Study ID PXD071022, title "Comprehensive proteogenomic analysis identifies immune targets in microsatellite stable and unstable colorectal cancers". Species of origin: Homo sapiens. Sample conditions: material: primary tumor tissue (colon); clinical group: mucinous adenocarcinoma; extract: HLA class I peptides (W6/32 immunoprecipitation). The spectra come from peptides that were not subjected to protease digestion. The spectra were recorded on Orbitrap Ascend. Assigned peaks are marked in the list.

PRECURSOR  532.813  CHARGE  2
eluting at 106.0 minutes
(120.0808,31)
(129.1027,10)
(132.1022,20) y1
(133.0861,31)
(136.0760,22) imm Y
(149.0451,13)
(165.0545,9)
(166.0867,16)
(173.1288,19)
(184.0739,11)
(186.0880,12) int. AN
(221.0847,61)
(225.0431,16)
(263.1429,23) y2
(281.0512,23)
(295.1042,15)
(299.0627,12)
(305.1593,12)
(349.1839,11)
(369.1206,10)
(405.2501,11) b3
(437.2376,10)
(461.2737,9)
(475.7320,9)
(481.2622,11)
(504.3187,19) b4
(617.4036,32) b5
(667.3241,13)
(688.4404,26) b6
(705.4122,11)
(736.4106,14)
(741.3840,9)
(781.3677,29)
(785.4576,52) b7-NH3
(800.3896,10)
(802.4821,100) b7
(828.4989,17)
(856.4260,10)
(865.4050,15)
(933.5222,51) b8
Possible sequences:
* KYLVLANML [99%]
Formula: C50H85N11O12S; Calculated mass: 1063.6100 Da; Matched intensity: 44%; Backbone bonds with an ion: 6 of 8; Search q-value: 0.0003; Species: Homo sapiens; Observed mass: 1063.611 Da